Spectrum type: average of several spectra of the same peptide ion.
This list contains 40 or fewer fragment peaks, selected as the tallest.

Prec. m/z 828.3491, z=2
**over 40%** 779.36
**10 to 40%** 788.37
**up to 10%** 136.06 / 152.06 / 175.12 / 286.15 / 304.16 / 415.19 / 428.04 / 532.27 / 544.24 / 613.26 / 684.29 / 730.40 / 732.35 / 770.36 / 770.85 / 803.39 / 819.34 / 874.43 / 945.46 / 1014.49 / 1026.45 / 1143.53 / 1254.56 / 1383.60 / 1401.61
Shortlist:
- REEES[Phospho]AAAAEVEER	99%
Mods: phosphorylation on S5
Calculated monoisotopic mass: 1654.6836 Da
Explained intensity: 77%
Cleavages seen: 10 of 13
Protein: DNA-binding protein H-NS (hns, P0ACF8)
Protein positions: 41-54
Taxon: Escherichia coli
Peak annotations: 175.12 (y1), 286.15 (b2), 304.16 (y2), 415.19 (b3), 532.27 (y4), 544.24 (b4), 613.26 (b5-H3PO4), 684.29 (b6-H3PO4), 732.35 (y6), 779.36 (precursor-H3PO4(2+)), 803.39 (y7), 819.34 (precursor-H2O(2+)), 874.43 (y8), 945.46 (y9), 1014.49 (y10-H3PO4), 1026.45 (b10-H3PO4), 1143.53 (y11-H3PO4), 1254.56 (b12-H3PO4), 1383.60 (b13-H3PO4), 1401.61 (y13-H3PO4)

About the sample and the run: Organism(s): Escherichia coli. Precursors were fragmented using HCD.